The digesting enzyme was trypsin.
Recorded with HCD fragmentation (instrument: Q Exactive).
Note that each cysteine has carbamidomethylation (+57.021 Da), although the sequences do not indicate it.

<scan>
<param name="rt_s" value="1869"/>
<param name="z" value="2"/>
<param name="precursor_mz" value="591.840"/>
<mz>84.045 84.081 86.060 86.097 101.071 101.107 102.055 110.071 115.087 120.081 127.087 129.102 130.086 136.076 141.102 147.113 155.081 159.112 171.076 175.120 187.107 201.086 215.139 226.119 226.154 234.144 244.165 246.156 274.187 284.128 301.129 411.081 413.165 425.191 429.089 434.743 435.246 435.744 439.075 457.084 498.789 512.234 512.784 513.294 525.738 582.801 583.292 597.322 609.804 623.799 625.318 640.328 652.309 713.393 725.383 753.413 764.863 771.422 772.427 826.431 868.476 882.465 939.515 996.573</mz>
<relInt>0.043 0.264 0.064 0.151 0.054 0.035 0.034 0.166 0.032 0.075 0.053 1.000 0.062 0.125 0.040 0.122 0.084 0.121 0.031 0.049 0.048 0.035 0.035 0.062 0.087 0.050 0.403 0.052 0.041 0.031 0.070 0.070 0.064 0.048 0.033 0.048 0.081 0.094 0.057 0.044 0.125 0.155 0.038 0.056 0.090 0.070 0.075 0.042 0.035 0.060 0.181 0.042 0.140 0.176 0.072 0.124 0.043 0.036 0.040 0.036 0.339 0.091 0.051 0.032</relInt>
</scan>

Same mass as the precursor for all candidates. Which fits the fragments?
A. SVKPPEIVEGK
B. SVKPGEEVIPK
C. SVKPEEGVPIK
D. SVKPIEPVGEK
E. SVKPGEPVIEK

B, namely SVKPGEEVIPK.

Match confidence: high
Interpreted peaks: imm. E-H2O 84.045, imm. K-NH3 84.081, imm. L/I 86.097, imm. K 101.107, imm. E 102.055, y1-H2O 129.102, y1-NH3 130.086, y1 147.113, a2 159.112, b2 187.107, y2-H2O 226.154, y2 244.165, int(PGEE) 413.165, y8^2 434.743, y9^2 498.789, int(PGEEV) 512.234, int(PGEEVI) 625.318, y7-H2O 753.413, y7 771.422, b8 826.431, y8 868.476, b9 939.515, y9 996.573